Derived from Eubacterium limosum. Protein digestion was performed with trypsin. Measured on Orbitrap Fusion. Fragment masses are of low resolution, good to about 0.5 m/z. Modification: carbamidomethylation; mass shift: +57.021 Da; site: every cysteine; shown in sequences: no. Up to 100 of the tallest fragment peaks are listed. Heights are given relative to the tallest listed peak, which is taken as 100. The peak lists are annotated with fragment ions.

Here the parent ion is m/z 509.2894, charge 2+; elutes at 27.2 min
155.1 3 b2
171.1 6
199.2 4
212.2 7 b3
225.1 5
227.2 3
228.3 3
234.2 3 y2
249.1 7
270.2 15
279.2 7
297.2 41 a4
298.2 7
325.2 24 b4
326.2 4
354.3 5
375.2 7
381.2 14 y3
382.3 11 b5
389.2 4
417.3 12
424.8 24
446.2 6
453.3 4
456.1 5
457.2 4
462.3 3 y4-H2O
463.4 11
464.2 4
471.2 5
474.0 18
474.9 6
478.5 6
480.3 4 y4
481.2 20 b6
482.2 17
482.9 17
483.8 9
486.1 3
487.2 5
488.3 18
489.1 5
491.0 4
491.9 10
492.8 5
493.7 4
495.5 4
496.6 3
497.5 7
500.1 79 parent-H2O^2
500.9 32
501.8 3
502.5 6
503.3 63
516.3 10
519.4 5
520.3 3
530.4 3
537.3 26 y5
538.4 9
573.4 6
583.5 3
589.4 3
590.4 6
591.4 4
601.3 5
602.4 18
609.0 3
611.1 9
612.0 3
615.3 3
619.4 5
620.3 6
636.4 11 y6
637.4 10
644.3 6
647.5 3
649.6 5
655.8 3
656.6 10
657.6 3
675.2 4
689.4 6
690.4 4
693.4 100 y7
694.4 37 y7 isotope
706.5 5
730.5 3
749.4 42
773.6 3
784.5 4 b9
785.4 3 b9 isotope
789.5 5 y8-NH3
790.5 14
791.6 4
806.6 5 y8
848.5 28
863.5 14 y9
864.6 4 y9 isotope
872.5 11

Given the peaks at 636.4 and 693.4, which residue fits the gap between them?
The peaks are 57.0 apart, matching glycine (G) with residue mass 57.0.

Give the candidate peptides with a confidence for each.
  GPGIGVGVFSK - 0.99

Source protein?
YDG domain-containing protein (B2M23_07790, A0AAC9QTK2), residues 385 to 395.

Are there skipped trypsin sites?
No, none.

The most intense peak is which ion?
For m/z 693.4, the assignment is y7: the last 7 residues (GVGVFSK), charge 1+.